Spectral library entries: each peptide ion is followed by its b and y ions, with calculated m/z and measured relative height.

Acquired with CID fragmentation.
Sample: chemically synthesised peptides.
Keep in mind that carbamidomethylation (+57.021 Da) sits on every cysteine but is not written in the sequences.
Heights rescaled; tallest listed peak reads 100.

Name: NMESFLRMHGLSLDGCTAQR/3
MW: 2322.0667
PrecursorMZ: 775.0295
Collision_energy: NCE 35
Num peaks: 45
238.135 2 y(4)^2
246.091 6 b(2)
303.178 5 y(2)
318.150 4 y(5)^2
374.215 9 y(3)
375.133 7 b(3)
462.165 4 b(4)
475.262 20 y(4)
504.232 7 y(9)^2
505.233 8 b(8)^2
560.774 15 y(10)^2
573.763 23 b(9)^2
589.285 14 y(11)^2
602.273 33 b(10)^2
635.293 26 y(5)
657.815 40 y(12)^2
658.816 61 b(11)^2
692.314 79 y(6)
702.332 71 b(12)^2
722.318 44 b(6)
723.335 23 y(13)^2
758.874 100 b(13)^2
801.385 16 y(14)^2
807.341 81 y(7)
816.387 55 b(14)^2
844.898 11 b(15)^2
857.927 20 y(15)^2
878.419 13 b(7)
920.425 42 y(8)
924.913 22 b(16)^2
931.462 32 y(16)^2
975.437 70 b(17)^2
1007.457 66 y(9)
1009.459 39 b(8)
1010.956 17 b(18)^2
1074.985 20 b(19)^2
1105.019 7 y(19)^2
1120.542 14 y(10)
1146.518 11 b(9)
1177.563 35 y(11)
1203.540 3 b(10)
1314.622 1 y(12)
1316.624 3 b(11)
1403.656 7 b(12)
1445.662 1 y(13)

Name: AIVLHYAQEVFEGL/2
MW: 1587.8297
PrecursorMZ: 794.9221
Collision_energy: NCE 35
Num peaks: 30
284.197 1 b(3)
318.166 7 y(3)
397.281 1 b(4)
465.234 38 y(4)
513.274 8 b(9)^2
534.340 2 b(5)
562.809 28 b(10)^2
564.303 13 y(5)
596.785 1 y(10)^2
636.343 17 b(11)^2
653.327 1 y(11)^2
693.345 15 y(6)
697.403 3 b(6)
700.864 76 b(12)^2
702.862 4 y(12)^2
729.375 51 b(13)^2
759.404 1 y(13)^2
768.440 11 b(7)
821.404 5 y(7)
892.441 1 y(8)
896.499 17 b(8)
1025.542 29 b(9)
1055.504 1 y(9)
1124.610 100 b(10)
1192.563 2 y(10)
1271.678 28 b(11)
1305.647 1 y(11)
1400.721 2 b(12)
1404.716 1 y(12)
1457.742 1 b(13)

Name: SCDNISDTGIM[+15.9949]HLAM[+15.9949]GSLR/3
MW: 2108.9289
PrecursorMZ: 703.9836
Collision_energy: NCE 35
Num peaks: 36
248.070 4 b(2)
288.203 1 y(2)
290.150 1 y(5)^2
363.097 2 b(3)
375.235 1 y(3)
382.210 1 y(7)^2
432.257 3 y(4)
477.140 4 b(4)
524.257 2 y(9)^2
579.292 3 y(5)
590.224 17 b(5)
609.310 8 y(11)^2
650.329 8 y(6)
659.834 30 y(12)^2
674.269 6 b(12)^2
677.256 11 b(6)
717.347 11 y(13)^2
730.811 2 b(13)^2
760.863 100 y(14)^2
763.413 3 y(7)
766.329 2 b(14)^2
792.283 4 b(7)
817.405 17 y(15)^2
868.358 2 b(16)^2
874.427 18 y(16)^2
893.331 4 b(8)
900.472 7 y(8)
931.940 62 y(17)^2
950.352 1 b(9)
968.416 2 b(18)^2
1047.507 1 y(9)
1063.436 1 b(10)
1160.591 1 y(10)
1210.471 1 b(11)
1217.613 1 y(11)
1433.688 1 y(13)

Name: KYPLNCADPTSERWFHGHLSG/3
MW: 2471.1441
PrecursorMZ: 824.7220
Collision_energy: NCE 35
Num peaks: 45
276.155 1 y(3)
292.166 4 b(2)
304.151 1 y(6)^2
389.218 1 b(3)
413.214 2 y(4)
424.210 1 b(7)^2
470.236 4 y(5)
502.302 2 b(4)
530.250 1 b(9)^2
607.295 7 y(6)
613.297 4 y(10)^2
616.345 2 b(5)
624.290 2 b(11)^2
707.337 3 y(12)^2
754.363 2 y(7)
755.863 100 y(13)^2
766.862 3 b(13)^2
776.376 6 b(6)
813.376 7 y(14)^2
847.413 2 b(7)
859.901 1 b(14)^2
928.910 2 y(16)^2
933.436 5 b(15)^2
940.442 2 y(8)
962.440 39 b(8)
985.932 11 y(17)^2
1001.965 9 b(16)^2
1030.476 7 b(17)^2
1042.474 7 y(18)^2
1059.493 1 b(9)
1091.000 87 y(19)^2
1096.544 2 y(9)
1099.005 4 b(18)^2
1155.547 1 b(19)^2
1160.541 1 b(10)
1172.532 16 y(20)^2
1225.586 1 y(10)
1247.573 1 b(11)
1312.618 1 y(11)
1376.615 1 b(12)
1413.666 1 y(12)
1510.719 5 y(13)
1532.716 1 b(13)
1625.745 1 y(14)
1970.856 1 y(17)

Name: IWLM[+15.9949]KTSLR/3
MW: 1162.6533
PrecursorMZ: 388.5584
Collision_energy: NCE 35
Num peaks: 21
144.605 1 y(2)^2
175.119 3 y(1)
188.121 1 y(3)^2
238.645 1 y(4)^2
288.203 2 y(2)
300.171 22 b(2)
302.692 1 y(5)^2
344.696 3 b(5)^2
375.235 4 y(3)
376.210 7 y(6)^2
395.220 1 b(6)^2
413.255 1 b(3)
432.752 100 y(7)^2
476.283 3 y(4)
525.792 58 y(8)^2
560.290 1 b(4)
604.378 1 y(5)
688.385 1 b(5)
751.413 1 y(6)
789.433 1 b(6)
876.465 1 b(7)

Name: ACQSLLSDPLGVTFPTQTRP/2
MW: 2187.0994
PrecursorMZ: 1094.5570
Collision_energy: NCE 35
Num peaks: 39
360.134 1 b(3)
373.219 2 y(3)
447.166 1 b(4)
501.278 2 y(4)
552.296 1 y(10)^2
560.250 4 b(5)
602.326 5 y(5)
608.838 1 y(11)^2
657.364 1 y(12)^2
673.334 12 b(6)
699.378 100 y(6)
758.394 1 y(14)^2
760.366 3 b(7)
846.447 34 y(7)
871.478 1 y(16)^2
875.393 23 b(8)
947.495 65 y(8)
972.445 1 b(9)
979.023 4 y(18)^2
1046.563 9 y(9)
1059.038 1 y(19)^2
1085.530 9 b(10)
1103.584 26 y(10)
1142.551 6 b(11)
1216.668 2 y(11)
1241.620 44 b(12)
1313.721 69 y(12)
1342.667 21 b(13)
1428.748 20 y(13)
1489.736 46 b(14)
1515.780 31 y(14)
1586.788 1 b(15)
1628.864 14 y(15)
1687.836 3 b(16)
1741.948 2 y(16)
1815.895 3 b(17)
1828.980 2 y(17)
1916.942 3 b(18)
1957.039 1 y(18)

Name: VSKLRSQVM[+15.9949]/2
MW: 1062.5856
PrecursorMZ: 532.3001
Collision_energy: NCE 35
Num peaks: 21
166.053 27 y(1)
187.108 5 b(2)
265.122 18 y(2)
315.203 10 b(3)
336.214 1 b(6)^2
375.202 2 y(6)^2
393.180 3 y(3)
400.243 11 b(7)^2
428.287 15 b(4)
439.250 100 y(7)^2
449.777 64 b(8)^2
480.212 12 y(4)
482.766 92 y(8)^2
584.388 14 b(5)
636.313 33 y(5)
671.420 2 b(6)
749.397 50 y(6)
799.478 23 b(7)
877.492 11 y(7)
898.547 48 b(8)
964.524 4 y(8)

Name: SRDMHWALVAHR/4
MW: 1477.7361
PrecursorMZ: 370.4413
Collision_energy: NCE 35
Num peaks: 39
128.410 1 y(3)^3
156.593 5 y(2)^2
161.433 1 y(4)^3
175.119 16 y(1)
180.087 1 b(3)^2
192.111 9 y(3)^2
199.127 3 y(5)^3
241.645 15 y(4)^2
244.140 2 b(2)
284.833 11 y(7)^3
298.187 7 y(5)^2
312.178 38 y(2)
314.137 25 b(5)^2
330.519 15 y(8)^3
333.161 4 b(8)^3
333.706 16 y(6)^2
359.167 83 b(3)
374.199 2 y(9)^3
383.215 73 y(3)
407.177 17 b(6)^2
426.746 38 y(7)^2
435.549 5 b(11)^3
442.695 72 b(7)^2
464.575 3 y(11)^3
482.283 34 y(4)
490.208 22 b(4)
495.275 18 y(8)^2
499.237 100 b(8)^2
548.771 23 b(9)^2
584.290 5 b(10)^2
595.367 10 y(5)
618.309 1 y(10)^2
627.267 8 b(5)
666.405 5 y(6)
696.359 1 y(11)^2
813.346 1 b(6)
852.484 1 y(7)
884.383 1 b(7)
997.467 1 b(8)

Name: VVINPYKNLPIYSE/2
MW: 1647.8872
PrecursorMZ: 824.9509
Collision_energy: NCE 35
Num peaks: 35
235.092 1 y(2)
312.228 2 b(3)
398.156 21 y(3)
407.745 1 b(7)^2
426.271 6 b(4)
464.766 1 b(8)^2
482.261 1 y(8)^2
511.240 1 y(4)
521.308 3 b(9)^2
523.324 1 b(5)
563.793 1 y(9)^2
569.835 15 b(10)^2
608.293 66 y(5)
612.319 10 y(10)^2
626.377 26 b(11)^2
669.340 6 y(11)^2
686.387 6 b(6)
707.908 61 b(12)^2
721.377 4 y(6)
725.882 7 y(12)^2
751.424 48 b(13)^2
775.417 1 y(13)^2
814.482 2 b(7)
835.420 1 y(7)
928.525 4 b(8)
963.515 3 y(8)
1041.609 100 b(9)
1126.578 2 y(9)
1138.662 2 b(10)
1223.631 21 y(10)
1251.746 60 b(11)
1337.674 7 y(11)
1414.809 11 b(12)
1450.758 1 y(12)
1501.841 1 b(13)